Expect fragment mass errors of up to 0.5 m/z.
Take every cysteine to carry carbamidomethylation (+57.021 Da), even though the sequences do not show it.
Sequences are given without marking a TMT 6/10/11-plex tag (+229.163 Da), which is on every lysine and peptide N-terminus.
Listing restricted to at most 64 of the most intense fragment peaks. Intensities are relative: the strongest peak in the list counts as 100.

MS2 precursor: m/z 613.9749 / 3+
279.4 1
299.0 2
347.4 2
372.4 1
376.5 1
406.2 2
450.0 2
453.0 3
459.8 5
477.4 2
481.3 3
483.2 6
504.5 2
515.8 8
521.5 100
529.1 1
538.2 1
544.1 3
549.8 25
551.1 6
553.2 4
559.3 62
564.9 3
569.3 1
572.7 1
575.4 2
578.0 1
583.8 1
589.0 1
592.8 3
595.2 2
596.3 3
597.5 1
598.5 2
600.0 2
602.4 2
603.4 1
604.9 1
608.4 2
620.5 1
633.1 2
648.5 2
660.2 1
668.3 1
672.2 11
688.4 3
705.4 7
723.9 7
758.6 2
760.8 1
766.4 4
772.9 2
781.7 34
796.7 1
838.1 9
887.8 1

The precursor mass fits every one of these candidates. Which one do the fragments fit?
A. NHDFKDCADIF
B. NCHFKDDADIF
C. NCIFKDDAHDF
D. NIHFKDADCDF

A = NHDFKDCADIF.

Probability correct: 0.99
Peak identities: 481.3 (b2) | 521.5 (b9+++) | 551.1 (b5++) | 559.3 (b10+++) | 596.3 (b3) | 597.5 (b3 iso1) | 672.2 (y9-NH3++) | 688.4 (b7++) | 723.9 (b8++) | 781.7 (b9++) | 838.1 (b10++)